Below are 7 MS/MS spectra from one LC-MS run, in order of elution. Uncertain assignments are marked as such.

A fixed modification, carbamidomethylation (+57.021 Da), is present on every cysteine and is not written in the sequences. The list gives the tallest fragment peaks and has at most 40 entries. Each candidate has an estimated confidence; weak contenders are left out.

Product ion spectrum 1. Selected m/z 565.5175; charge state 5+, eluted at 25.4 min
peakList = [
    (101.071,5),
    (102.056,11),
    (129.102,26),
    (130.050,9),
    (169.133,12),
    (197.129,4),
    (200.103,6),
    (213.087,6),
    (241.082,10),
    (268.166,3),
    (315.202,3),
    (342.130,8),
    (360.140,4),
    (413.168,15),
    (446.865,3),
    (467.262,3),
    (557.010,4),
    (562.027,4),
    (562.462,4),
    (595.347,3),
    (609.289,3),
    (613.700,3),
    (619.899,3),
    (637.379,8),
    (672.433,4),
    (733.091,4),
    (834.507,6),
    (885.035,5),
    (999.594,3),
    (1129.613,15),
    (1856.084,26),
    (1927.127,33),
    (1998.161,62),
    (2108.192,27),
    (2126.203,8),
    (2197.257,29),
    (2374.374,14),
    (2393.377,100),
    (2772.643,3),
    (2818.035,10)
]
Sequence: (ac)-SETAPVAQAASTATEKPAAAKKTKKPAK
How sure: 0.90
Other candidates: nothing close
Modifications: acetylation on the N-terminus
Intensity explained: 85%
Residues the ladder does not order: E2-T3, P5-V6, A13-K16, P17-K22, T23-K25, P26-K28
Fragment ions: 101.071: Q immonium, 102.056: a1, 129.102: y1-H2O, 130.050: b1, 169.133: internal PV-CO, 197.129: internal PV, 200.103: internal AQ, 241.082: b2-H2O, 268.166: internal APV, 315.202: y3, 342.130: b3-H2O, 360.140: b3, 413.168: b4-H2O, 467.262: internal PVAQA, 609.289: b6-H2O, 619.899: y12^2, 672.433: y6, 733.091: y22^3, 834.507: y16^2, 885.035: y17^2, 999.594: y20^2, 1856.084: y18, 1927.127: y19, 1998.161: y20, 2108.192: y21-H2O, 2126.203: y21, 2197.257: y22, 2393.377: y24

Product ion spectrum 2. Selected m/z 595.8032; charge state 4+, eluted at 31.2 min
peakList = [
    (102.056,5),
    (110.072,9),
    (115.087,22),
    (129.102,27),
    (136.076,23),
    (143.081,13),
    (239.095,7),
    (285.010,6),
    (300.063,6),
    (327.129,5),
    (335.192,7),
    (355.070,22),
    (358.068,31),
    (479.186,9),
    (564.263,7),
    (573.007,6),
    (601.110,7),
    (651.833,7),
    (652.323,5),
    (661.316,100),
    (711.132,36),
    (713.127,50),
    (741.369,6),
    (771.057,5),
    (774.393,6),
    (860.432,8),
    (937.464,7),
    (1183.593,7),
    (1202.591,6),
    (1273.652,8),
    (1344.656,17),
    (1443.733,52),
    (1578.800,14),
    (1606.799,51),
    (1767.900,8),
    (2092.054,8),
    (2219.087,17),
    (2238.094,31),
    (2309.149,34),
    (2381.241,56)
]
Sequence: AAEQNVSKLHHEVYLPNDTSK
How sure: 0.90
Other candidates: nothing close
Modifications: none
Intensity explained: 60%
Residues the ladder does not order: E3-V6, S7-E12, N17-D18, T19-K21
Fragment ions: 102.056: E immonium, 110.072: H immonium, 115.087: a2, 129.102: y1-H2O, 136.076: Y immonium, 143.081: b2, 327.129: internal PND, 335.192: y3, 564.263: y5, 661.316: y6, 774.393: y7, 860.432: b15^2, 937.464: y8, 1344.656: b12, 1443.733: b13, 1578.800: a14, 1606.799: b14, 1767.900: y15, 2092.054: y18-NH3, 2238.094: y19, 2309.149: y20

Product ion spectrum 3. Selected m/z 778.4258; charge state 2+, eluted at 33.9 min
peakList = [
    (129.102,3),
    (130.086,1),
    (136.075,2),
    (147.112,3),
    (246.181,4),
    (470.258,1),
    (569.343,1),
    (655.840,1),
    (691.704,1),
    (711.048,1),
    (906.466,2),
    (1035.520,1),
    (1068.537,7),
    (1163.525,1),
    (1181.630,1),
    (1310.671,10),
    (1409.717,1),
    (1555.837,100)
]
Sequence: VRALEQANGELEVK
How sure: 0.90
Other candidates: nothing close
Modifications: none
Intensity explained: 94%
Residues the ladder does not order: V1-E5, Q6-G9
Fragment ions: 129.102: y1-H2O, 130.086: y1-NH3, 147.112: y1, 246.181: y2, 470.258: b9^2, 569.343: b5, 655.840: b12^2, 1068.537: b10, 1181.630: b11, 1310.671: b12, 1409.717: b13, 1555.837: parent

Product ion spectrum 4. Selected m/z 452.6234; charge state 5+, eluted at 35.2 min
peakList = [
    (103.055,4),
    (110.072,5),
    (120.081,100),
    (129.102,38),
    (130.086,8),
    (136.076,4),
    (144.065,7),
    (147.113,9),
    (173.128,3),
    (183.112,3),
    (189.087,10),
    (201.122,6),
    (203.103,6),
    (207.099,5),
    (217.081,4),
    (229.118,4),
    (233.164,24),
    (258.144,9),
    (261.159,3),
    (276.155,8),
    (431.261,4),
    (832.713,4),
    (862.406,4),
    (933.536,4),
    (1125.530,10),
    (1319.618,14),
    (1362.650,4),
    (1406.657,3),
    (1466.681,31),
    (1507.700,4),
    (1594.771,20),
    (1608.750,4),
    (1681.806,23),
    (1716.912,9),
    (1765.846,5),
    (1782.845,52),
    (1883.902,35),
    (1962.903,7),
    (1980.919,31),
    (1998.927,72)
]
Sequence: FIDTTSKFGHGRFQTMEEK
How sure: 0.99
Other candidates: nothing close
Modifications: none
Intensity explained: 87%
Residues the ladder does not order: F1-I2, G9-H10, G11-M16
Fragment ions: 110.072: H immonium, 120.081: F immonium, 129.102: y1-H2O, 130.086: y1-NH3, 147.113: y1, 189.087: internal TS, 201.122: internal ID-CO, 203.103: y3^2, 217.081: internal DT, 229.118: internal ID, 233.164: a2, 258.144: y2-H2O, 261.159: b2, 276.155: y2, 1125.530: y9, 1319.618: y11, 1466.681: y12, 1594.771: y13, 1681.806: y14, 1782.845: y15, 1883.902: y16, 1980.919: y17-H2O, 1998.927: y17

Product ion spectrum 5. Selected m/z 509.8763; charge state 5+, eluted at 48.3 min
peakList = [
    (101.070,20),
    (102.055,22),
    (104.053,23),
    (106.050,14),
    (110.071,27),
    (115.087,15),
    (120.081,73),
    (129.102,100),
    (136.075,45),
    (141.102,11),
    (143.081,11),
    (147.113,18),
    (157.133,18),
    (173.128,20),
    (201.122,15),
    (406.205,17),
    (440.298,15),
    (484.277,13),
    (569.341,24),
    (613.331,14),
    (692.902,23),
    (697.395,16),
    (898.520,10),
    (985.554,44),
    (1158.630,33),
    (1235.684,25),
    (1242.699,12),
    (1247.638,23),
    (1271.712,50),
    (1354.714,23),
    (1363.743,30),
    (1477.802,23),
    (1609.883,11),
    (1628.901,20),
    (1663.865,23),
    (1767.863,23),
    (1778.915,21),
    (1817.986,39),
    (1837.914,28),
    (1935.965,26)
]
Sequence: VRALEQANGELEVKIRDWYQK
How sure: 0.90
Other candidates: nothing close
Modifications: none
Intensity explained: 40%
Residues the ladder does not order: V1-L4, A7-N8, G9-E10, L11-E12, V13-Q20
Fragment ions: 101.070: Q immonium, 102.055: E immonium, 120.081: b2-NH3^2, 129.102: y1-H2O, 136.075: Y immonium, 147.113: y1, 440.298: b4, 569.341: b5, 697.395: b6, 1235.684: y9, 1477.802: y11, 1663.865: y13

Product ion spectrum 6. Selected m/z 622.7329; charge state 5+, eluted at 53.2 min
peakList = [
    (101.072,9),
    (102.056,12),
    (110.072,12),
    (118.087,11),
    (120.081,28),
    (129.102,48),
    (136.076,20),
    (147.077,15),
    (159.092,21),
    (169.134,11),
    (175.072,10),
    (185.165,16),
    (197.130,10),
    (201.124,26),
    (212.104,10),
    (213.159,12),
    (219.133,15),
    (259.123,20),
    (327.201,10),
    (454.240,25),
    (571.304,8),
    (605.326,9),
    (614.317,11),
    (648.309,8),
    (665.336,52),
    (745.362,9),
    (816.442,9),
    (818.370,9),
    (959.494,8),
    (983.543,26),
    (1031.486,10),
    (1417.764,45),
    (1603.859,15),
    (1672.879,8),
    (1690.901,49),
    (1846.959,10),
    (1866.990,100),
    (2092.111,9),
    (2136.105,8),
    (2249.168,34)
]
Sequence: ARPEPNPVIEGDLKPAKHGTRFFFWTV
How sure: 0.60
Other candidates: nothing close
Fragment ions: 102.056: E immonium, 110.072: H immonium, 118.087: y1, 120.081: F immonium, 159.092: W immonium, 201.124: y2-H2O, 219.133: y2, 454.240: b4, 648.309: b6-NH3, 665.336: b6, 745.362: b7-NH3, 2136.105: y18, 2249.168: y19

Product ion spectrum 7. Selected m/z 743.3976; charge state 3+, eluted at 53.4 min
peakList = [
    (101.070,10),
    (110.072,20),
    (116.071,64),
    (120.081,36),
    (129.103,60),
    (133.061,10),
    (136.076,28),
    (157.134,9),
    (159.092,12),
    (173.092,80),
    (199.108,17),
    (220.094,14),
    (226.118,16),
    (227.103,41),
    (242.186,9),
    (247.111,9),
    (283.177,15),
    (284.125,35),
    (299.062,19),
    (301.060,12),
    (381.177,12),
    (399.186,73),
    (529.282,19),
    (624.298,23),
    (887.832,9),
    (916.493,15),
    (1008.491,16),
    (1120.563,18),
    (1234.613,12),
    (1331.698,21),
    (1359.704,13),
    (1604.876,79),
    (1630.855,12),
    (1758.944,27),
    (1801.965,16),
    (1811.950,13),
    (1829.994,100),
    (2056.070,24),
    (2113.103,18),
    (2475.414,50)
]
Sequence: LKELIFQETARFQPGAPEGP
How sure: 0.90
Other candidates: nothing close
Modifications: none
Intensity explained: 61%
Residues the ladder does not order: L1-K2, E3-Q13, P14-G15, P17-E18
Fragment ions: 101.070: Q immonium, 116.071: y1, 120.081: F immonium, 173.092: y2, 199.108: internal PE-CO, 226.118: internal QP, 227.103: internal PE, 242.186: b2, 284.125: y3-H2O, 381.177: y4-H2O, 399.186: y4, 624.298: y7, 1604.876: b13, 1758.944: b15, 1829.994: b16, 2056.070: b18, 2113.103: b19

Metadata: Species: Mus musculus. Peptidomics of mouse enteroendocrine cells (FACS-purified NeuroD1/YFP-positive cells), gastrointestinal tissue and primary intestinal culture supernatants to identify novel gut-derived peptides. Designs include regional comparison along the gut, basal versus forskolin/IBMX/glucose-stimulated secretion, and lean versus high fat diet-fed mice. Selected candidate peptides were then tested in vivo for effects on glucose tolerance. Proteolytic enzyme: trypsin. The mass spectrometer was Q Exactive.